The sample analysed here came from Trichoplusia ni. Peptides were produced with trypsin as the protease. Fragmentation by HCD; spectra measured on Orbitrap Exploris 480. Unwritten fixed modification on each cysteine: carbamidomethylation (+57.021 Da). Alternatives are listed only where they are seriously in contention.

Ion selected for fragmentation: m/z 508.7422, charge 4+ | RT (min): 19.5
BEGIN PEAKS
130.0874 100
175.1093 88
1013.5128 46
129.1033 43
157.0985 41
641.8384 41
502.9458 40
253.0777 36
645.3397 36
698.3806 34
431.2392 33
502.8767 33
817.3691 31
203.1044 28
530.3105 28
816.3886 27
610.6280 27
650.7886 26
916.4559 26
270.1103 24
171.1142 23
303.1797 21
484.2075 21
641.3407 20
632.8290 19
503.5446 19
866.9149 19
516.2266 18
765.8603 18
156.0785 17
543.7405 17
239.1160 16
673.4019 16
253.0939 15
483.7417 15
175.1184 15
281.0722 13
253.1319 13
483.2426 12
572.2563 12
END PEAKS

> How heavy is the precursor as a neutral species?
Applying (m/z − 1.00728) × 4 yields 2030.940 Da.

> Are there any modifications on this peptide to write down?
None to report.

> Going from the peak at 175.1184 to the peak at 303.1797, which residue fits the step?
With a residue mass of 128.0586, glutamine (Q) matches the gap of 128.0613.

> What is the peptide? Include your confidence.
* TTPTTHQDHPGDVDVQQR: 99%

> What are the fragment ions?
[(175.1093, "a2"), (175.1184, "y1"), (203.1044, "b2"), (270.1103, "internal-PGD"), (303.1797, "y2"), (431.2392, "y3"), (484.2075, "internal-PGDVD"), (530.3105, "y4"), (610.6280, "y16+++"), (645.3397, "y5"), (765.8603, "y13++"), (816.3886, "y14++"), (866.9149, "y15++"), (916.4559, "y8"), (1013.5128, "y9")]